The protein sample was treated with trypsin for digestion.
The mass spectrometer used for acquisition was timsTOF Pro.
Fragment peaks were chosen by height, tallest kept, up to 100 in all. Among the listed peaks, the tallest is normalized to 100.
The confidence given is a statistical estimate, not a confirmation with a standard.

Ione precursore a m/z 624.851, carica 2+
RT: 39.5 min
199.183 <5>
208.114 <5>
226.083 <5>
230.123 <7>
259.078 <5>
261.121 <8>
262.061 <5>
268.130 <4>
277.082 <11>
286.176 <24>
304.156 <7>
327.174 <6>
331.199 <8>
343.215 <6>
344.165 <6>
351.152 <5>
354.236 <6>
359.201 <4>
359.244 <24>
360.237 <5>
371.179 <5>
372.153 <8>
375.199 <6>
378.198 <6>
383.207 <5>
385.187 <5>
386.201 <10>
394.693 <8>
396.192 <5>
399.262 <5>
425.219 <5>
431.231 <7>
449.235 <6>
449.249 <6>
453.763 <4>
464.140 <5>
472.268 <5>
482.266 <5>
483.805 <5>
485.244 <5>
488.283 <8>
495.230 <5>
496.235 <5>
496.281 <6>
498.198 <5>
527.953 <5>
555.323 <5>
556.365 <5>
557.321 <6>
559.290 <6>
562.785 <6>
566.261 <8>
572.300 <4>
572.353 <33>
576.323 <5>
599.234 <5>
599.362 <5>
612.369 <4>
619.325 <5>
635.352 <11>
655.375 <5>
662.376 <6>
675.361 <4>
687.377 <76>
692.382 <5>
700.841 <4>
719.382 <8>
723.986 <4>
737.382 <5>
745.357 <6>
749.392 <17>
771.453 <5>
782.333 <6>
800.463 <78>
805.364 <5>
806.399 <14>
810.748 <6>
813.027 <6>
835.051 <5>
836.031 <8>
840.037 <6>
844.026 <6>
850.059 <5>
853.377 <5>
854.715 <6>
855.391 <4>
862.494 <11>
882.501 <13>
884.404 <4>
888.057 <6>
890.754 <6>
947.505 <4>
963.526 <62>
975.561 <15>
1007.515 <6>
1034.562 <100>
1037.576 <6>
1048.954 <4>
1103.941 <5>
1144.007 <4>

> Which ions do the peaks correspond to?
1034.562  y9+
800.463  y7+
687.377  y6+
963.526  y8+
572.353  y5+
286.176  b3+
359.244  y3+
431.231  b4-H2O+
449.235  b4+
482.266  y8++
555.323  y5-NH3+

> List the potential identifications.
#1 TLAYLDNVLAR: near certain

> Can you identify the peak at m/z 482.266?
The peak at m/z 482.266 belongs to y8++, i.e. the last 8 residues (YLDNVLAR), charge 2+.

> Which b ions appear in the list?
b3 and b4.

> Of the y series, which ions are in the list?
y3, y5, y6, y7, y8 and y9.